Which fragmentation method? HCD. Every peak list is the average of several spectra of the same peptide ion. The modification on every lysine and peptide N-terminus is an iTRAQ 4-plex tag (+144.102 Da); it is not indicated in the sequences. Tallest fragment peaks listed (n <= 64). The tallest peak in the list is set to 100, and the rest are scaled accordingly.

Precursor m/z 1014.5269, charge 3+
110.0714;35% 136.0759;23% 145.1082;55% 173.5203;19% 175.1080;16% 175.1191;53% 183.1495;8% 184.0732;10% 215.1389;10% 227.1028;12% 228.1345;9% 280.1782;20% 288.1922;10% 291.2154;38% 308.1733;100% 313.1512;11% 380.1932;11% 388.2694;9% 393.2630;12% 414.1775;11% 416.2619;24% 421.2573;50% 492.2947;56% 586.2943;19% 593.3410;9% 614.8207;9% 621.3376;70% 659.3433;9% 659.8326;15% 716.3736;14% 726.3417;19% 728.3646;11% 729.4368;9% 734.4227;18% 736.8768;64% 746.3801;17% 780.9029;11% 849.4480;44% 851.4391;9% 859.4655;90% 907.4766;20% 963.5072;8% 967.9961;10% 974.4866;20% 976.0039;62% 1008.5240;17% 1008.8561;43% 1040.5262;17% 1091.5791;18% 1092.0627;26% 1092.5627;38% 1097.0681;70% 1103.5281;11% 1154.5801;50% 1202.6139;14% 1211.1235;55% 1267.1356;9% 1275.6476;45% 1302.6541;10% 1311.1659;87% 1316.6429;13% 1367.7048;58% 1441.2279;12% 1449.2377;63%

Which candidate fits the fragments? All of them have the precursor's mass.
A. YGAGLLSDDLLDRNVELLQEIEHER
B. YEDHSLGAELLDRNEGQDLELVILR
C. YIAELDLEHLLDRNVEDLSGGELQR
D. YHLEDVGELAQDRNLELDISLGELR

(C)

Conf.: near certain
Assigned peaks: 110.0714 (imm. H), 136.0759 (imm. Y), 145.1082 (whole tag), 175.1191 (y1), 280.1782 (a1), 308.1733 (b1), 380.1932 (int(LEH)), 393.2630 (a2), 416.2619 (y3), 421.2573 (b2), 492.2947 (b3), 593.3410 (a4), 614.8207 (b9 2+), 621.3376 (b4), 659.3433 (y6), 728.3646 (y7-H2O), 734.4227 (b5), 736.8768 (y13 2+), 746.3801 (y7), 849.4480 (b6), 859.4655 (y8), 907.4766 (y16 2+), 974.4866 (y9), 976.0039 (y17 2+), 1008.5240 (parent-H2O 3+), 1008.8561 (parent-NH3 3+), 1040.5262 (y18 2+), 1091.5791 (b8), 1092.0627 (b17 2+), 1092.5627 (b17 2+ iso1), 1097.0681 (y19 2+), 1103.5281 (y10), 1154.5801 (y20 2+), 1211.1235 (y21 2+), 1267.1356 (y22-NH3 2+), 1275.6476 (y22 2+), 1302.6541 (y23-NH3 2+), 1311.1659 (y23 2+), 1316.6429 (y12), 1367.7048 (y24 2+)